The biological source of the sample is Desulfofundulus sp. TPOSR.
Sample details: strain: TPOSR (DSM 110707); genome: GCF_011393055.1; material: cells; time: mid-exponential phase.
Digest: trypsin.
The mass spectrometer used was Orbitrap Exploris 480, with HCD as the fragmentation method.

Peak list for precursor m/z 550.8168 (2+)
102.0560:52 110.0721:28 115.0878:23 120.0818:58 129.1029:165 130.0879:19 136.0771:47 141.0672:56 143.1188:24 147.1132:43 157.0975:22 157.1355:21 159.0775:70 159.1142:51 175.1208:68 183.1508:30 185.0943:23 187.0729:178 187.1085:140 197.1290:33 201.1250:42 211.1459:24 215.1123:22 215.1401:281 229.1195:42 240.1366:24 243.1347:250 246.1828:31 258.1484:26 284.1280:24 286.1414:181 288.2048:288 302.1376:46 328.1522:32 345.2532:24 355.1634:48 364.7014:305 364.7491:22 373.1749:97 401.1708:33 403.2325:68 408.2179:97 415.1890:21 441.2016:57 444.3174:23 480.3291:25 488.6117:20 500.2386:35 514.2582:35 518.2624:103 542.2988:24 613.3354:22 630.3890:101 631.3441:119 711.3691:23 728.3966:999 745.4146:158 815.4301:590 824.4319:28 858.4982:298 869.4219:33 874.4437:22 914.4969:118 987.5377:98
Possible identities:
1. LELDGEVVVK | 0.99
Formula: C49H85N11O17
Mass error: +6.0 ppm
Bond coverage: 8 of 9
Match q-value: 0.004
Neutral mass: 1099.619 Da
Cleavage: one end was not made by the enzyme
Order taken from the database: G5-E6
Peak labels:
147.1132,y1
246.1828,y2
345.2532,y3
444.3174,y4
630.3890,y6
745.4146,y7
858.4982,y8
987.5377,y9
243.1347,b2
129.1029,y1-18
130.0879,y1-17
728.3966,y7-17
364.7014,y7-17^2
215.1401,a2
542.2988,prec-17^2
159.0775,internal GE-28
187.0729,internal GE
201.1250,internal LD-28
229.1195,internal LD
286.1414,internal LDG
401.1708,internal DGEV
102.0560,immonium E